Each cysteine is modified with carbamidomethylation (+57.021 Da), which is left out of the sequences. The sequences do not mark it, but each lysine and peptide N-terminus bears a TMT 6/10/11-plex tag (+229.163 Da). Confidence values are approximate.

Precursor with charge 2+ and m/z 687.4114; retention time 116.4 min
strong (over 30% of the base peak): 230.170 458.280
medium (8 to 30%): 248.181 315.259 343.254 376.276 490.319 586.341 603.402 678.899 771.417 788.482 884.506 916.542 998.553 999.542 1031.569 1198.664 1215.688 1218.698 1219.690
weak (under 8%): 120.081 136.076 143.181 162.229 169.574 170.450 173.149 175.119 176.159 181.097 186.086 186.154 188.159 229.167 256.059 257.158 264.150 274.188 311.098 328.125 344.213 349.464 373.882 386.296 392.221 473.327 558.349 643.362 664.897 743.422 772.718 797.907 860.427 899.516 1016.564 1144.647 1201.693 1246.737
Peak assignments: 376.276 y1 | 490.319 y2 | 603.402 y3 | 788.482 y5 | 916.542 y6 | 1031.569 y7 | 343.254 b1 | 458.280 b2 | 586.341 b3 | 643.362 b4 | 771.417 b5 | 884.506 b6 | 998.553 b7 | 899.516 y6-NH3 | 315.259 a1 | 558.349 a3 | 743.422 a5 | 678.899 p-NH3++ | 186.086 internal-QG | 230.170 whole tag
Candidate peptides:
1) LDQGQLNK (prob. 99%)
Intensity explained: 63%
Neutral mass: 1372.808 Da
Order not shown by the fragments: none

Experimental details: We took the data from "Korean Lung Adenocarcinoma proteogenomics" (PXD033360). Origin (species): Homo sapiens. The sample: material: lung tissue; clinical group: never-smoker lung adenocarcinoma without EGFR or ALK alteration; extract: tryptic peptides, high-pH reversed-phase fraction, global proteome; fraction: 22. Digestion protease: trypsin. Spectra were recorded on Q Exactive using HCD fragmentation.